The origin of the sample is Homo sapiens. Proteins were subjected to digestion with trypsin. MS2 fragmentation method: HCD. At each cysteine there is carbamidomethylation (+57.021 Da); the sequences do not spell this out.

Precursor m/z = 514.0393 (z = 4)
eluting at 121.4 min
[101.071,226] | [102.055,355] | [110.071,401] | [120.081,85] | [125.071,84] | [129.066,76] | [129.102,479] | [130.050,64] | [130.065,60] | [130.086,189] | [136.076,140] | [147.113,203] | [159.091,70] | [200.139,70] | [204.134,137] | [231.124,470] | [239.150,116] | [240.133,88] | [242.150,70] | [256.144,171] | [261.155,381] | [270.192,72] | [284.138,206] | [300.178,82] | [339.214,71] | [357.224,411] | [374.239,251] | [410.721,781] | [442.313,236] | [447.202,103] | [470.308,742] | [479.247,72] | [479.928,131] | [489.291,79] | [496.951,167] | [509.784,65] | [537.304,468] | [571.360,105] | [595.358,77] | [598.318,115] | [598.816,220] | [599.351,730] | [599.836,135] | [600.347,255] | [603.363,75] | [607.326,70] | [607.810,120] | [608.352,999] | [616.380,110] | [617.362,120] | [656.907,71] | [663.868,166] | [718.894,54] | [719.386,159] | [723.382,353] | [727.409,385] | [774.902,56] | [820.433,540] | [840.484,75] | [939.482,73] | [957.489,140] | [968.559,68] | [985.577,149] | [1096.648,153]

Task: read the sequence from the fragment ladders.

At charge 4+, a precursor m/z of 514.0393 gives a neutral mass of 2052.128 Da.

The y ions, taken from the C-terminus, build up from water plus a proton (19.018):
y1 147.113: +128.095 = K
y2 204.134: +57.021 = G
y3 261.155: +57.021 = G
y4 374.239: +113.084 = L/I
y5 537.304: +163.065 = Y
y6 723.382: +186.078 = W
y7 820.433: +97.051 = P
y8 957.489: +137.056 = H
Between the last y ion and the whole peptide (MH+): 1095.65 = an unread stretch

In the b series, reading runs from the N-terminus and begins at a proton (1.007):
b2 270.192: +269.185 = a gap that fits L/I + R (order open)
b3 357.224: +87.032 = S
b4 470.308: +113.084 = L/I
b5 599.351: +129.043 = E
b6 727.409: +128.058 = Q
b8 968.559: +241.150 = a gap that fits L/I + Q (order open)
b9 1096.648: +128.089 = K

What the steps support is [269.185 Da]SLEQ[241.150 Da]KHPWYLGGK; they leave the rest open. Any L could be I.

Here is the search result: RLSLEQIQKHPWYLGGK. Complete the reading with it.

Gap 269.185 -> RL (269.185)
Gap 241.150 -> IQ (241.143)
Calculated mass 2052.127 Da; observed 2052.128 Da.

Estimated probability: 99%
Marked peaks: 147.113: y1 +K, 204.134: y2 +G, 261.155: y3 +G, 374.239: y4 +L, 537.304: y5 +Y, 723.382: y6 +W, 820.433: y7 +P, 410.721: y7 2+, 957.489: y8 +H, 479.247: y8 2+, 607.326: y10 2+ +QK, 663.868: y11 2+ +I, 270.192: b2 +RL, 357.224: b3 +S, 470.308: b4 +L, 599.351: b5 +E, 300.178: b5 2+, 727.409: b6 +Q, 968.559: b8 +IQ, 1096.648: b9 +K, 617.362: b10 2+ +H, 129.102: y1-H2O, 130.086: y1-NH3, 598.816: y10-NH3 2+, 719.386: y12-NH3 2+, 339.214: b3-H2O, 608.352: b10-H2O 2+, 442.313: a4, 571.360: a5, 509.784: p-NH3 4+, 242.150: QI internal, 256.144: PW-CO internal, 284.138: PW internal, 447.202: PWY internal, 101.071: immonium Q, 102.055: immonium E, 110.071: immonium H, 136.076: immonium Y, 159.091: immonium W